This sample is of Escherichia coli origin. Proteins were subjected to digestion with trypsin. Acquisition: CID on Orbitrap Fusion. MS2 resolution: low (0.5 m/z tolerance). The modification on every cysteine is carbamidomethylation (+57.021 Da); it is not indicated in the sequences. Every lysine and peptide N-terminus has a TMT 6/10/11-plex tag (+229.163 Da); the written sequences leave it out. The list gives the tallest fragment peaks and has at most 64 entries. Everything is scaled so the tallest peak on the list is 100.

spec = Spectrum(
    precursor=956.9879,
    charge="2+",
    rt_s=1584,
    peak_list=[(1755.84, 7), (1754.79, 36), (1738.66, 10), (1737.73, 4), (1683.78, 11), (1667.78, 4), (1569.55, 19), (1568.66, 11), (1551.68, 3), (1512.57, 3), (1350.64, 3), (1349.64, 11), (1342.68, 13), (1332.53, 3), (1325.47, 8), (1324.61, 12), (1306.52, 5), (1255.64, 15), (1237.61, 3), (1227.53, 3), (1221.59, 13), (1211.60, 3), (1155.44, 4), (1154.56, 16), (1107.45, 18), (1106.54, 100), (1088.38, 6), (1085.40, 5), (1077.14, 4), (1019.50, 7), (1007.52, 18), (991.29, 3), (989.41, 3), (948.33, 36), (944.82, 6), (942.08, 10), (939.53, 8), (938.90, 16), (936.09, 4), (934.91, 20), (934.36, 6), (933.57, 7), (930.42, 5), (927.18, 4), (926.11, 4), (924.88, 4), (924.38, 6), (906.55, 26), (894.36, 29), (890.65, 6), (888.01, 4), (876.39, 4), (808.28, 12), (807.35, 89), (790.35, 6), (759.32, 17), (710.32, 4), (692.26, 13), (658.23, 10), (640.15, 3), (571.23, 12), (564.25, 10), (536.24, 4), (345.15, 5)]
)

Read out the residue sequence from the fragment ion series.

Precursor m/z = 956.9879, charge = 2+, neutral mass = 1911.961 Da.

y series read C-terminus first; origin at water plus a proton (19.018):
y(n) 345.15: +326.13 = tentatively Y + Y
y(n) 571.23: +226.08 = perhaps E + P, or L/I + L/I (order unknown)
y(n) 658.23: +87.00 = S
y(n) 759.32: +101.09 = T
y(n) 906.55: +147.23 = F
y(n) 1019.50: +112.95 = L/I
y(n) 1106.54: +87.04 = S
y(n) 1221.59: +115.05 = D
y(n) 1349.64: +128.05 = Q
y(n) 1512.57: +162.93 = Y
y(n) 1569.55: +56.98 = G
The gap from the last y ion to the whole peptide (MH+) is 343.42, which corresponds to N with the terminal +229.16

The b series goes from the N-terminus, and its starting value is a proton (1.007):
b(n) 564.25: +563.24 = a gap, not read here
b(n) 692.26: +128.01 = Q
b(n) 807.35: +115.09 = D
b(n) 894.36: +87.01 = S
b(n) 1007.52: +113.16 = L/I
b(n) 1154.56: +147.04 = F
b(n) 1255.64: +101.08 = T
b(n) 1342.68: +87.04 = S
b(n) 1568.66: +225.98 = perhaps E + P, or L/I + L/I (order unknown)
b(n) 1667.78: +99.12 = V
Interval from the last b ion to the full peptide (MH+ less H2O): 227.18 = perhaps A + R, or L/I + N, or Q + V (order unknown)

These singly charged ions give only part of the sequence: NGYQDSLFTS[225.98]V[227.18]. I and L are not distinguished.

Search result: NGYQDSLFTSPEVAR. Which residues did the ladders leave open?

The gap of 225.98 is PE, calculated 226.095.
The gap of 227.18 is AR, calculated 227.138.
Total: 1911.953 Da calculated, 1911.961 Da from the precursor.

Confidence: 99%
Fragment annotation: y3 345.15 | y5 571.23 | y6 658.23 | y7 759.32 | y8 906.55 | y9 1019.50 | y10 1106.54 | y11 1221.59 | y12 1349.64 | y13 1512.57 | y14 1569.55 | b3 564.25 | b4 692.26 | b5 807.35 | b6 894.36 | b7 1007.52 | b8 1154.56 | b9 1255.64 | b10 1342.68 | b12 1568.66 | b13 1667.78 | y12-NH3 1332.53 | b5-NH3 790.35 | b6-H2O 876.39 | b7-H2O 989.41 | b9-H2O 1237.61 | b10-H2O 1324.61 | a3 536.24 | a9 1227.53 | p-H2O²⁺ 948.33 | b5+i 808.28 | y10+i 1107.45 | b8+i 1155.44 | b10-H2O+i 1325.47 | y12+i 1350.64